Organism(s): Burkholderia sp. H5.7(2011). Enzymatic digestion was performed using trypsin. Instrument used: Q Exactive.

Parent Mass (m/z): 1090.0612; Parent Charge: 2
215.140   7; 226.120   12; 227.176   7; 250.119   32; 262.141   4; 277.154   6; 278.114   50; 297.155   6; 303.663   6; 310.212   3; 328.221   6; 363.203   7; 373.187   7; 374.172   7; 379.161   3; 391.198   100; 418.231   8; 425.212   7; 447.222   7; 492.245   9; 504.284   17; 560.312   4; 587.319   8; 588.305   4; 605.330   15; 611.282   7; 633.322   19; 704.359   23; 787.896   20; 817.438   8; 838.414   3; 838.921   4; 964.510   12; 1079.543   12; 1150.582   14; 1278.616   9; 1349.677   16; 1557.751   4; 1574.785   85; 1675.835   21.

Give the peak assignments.
int. LT (215.140), int. PQ (226.120), int. LL (227.176), a2 (250.119), y2 (262.141), int. YL (277.154), b2 (278.114), int. PQA (297.155), int. LLT-H2O (310.212), int. LLT (328.221), a3 (363.203), b3-H2O (373.187), b3-NH3 (374.172), b3 (391.198), y4 (418.231), int. PQAQ (425.212), int. ADFL (447.222), b4 (504.284), b5-H2O (587.319), b5-NH3 (588.305), b5 (605.330), int. PQAQAD (611.282), y6 (633.322), y7 (704.359), y15^2 (787.896), y8 (817.438), y16^2 (838.414), y16^2+i (838.921), y9 (964.510), y10 (1079.543), y11 (1150.582), y13 (1349.677), y15-NH3 (1557.751), y15 (1574.785), y16 (1675.835)

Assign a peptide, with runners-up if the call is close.
1. NYLLTPQAQADFLASQGVDK - 99%

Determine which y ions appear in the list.
y2, y4, y6, y7, y8, y9, y10, y11, y13, y15 and y16.

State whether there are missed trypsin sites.
Missed sites: 0.

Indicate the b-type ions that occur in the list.
b2, b3, b4 and b5.